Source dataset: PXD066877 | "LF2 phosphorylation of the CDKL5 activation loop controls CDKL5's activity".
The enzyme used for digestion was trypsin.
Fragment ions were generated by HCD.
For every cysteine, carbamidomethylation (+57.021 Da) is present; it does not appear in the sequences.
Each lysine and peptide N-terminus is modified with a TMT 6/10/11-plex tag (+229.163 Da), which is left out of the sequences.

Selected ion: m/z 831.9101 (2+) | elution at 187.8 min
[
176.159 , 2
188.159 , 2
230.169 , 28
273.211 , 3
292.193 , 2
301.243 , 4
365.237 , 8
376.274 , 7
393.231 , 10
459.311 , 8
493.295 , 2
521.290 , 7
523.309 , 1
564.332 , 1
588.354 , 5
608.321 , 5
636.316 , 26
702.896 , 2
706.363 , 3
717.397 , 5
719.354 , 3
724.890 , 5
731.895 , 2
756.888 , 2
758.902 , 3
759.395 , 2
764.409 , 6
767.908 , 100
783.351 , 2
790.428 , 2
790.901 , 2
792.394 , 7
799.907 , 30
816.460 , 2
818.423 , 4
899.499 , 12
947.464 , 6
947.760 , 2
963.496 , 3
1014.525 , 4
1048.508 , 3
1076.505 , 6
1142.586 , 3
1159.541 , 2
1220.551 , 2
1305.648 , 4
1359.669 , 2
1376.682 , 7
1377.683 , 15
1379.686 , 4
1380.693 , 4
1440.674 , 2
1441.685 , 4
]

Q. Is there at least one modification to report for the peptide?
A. Yes (oxidation on M4 and oxidation on M8).

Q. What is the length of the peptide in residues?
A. Peptide length = 9 residues.

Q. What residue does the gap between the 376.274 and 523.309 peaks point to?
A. The spacing of 147.035 matches methionine (M) with oxidation, whose residue mass is 147.035.

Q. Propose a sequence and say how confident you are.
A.
  YQDM[Oxidation]VEEM[Oxidation]K (0.99)

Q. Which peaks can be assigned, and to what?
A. 230.169 cleaved tag, 365.237 a1, 376.274 y1, 393.231 b1, 459.311 y2-CH4SO, 493.295 a2, 521.290 b2, 523.309 y2, 588.354 y3-CH4SO, 608.321 a3, 636.316 b3, 717.397 y4-CH4SO, 719.354 b4-CH4SO, 783.351 b4, 799.907 p-CH4SO^2+, 816.460 y5-CH4SO, 818.423 b5-CH4SO, 947.464 b6-CH4SO, 963.496 y6-CH4SO, 1076.505 b7-CH4SO

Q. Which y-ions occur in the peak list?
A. y1 and y2.